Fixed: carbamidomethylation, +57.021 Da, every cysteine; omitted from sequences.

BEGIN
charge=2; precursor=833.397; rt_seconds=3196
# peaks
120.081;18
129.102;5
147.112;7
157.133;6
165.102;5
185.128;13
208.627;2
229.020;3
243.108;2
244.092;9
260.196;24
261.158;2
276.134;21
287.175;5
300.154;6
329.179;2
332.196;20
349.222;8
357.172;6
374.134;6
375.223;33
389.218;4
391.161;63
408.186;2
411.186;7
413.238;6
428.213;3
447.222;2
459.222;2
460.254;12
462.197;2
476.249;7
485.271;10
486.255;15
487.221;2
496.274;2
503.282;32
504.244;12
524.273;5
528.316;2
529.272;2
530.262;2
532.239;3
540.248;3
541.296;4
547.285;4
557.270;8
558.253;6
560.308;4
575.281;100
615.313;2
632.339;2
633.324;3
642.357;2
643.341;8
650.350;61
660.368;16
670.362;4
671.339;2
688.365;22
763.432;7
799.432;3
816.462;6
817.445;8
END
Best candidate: ALFAGDIEEMEERR, 0.85; else anything else, 0.15
Formula: C70H112N20O25S | Monoisotopic mass: 1664.7828 Da | Source protein: Zinc phosphodiesterase ELAC protein 2 (ELAC2, Q9BQ52) | Residues: 769-782 | Neutral mass: 1664.779 Da
Peak annotations:
F immonium: 120.081
a2: 157.133
b2: 185.128
internal AGD: 244.092
internal FAG: 276.134
b3: 332.196
internal LFAG: 389.218
internal FAGD: 391.161
b5: 460.254
a6: 547.285
b6-18: 557.270
b6: 575.281
a7: 660.368
b7: 688.365

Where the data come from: Organism of origin: Homo sapiens. Recorded for this sample: material: frontal cortex; clinical group: Alzheimer's disease. Protease used: trypsin. The instrument in this experiment was Orbitrap Eclipse; ions were fragmented by HCD.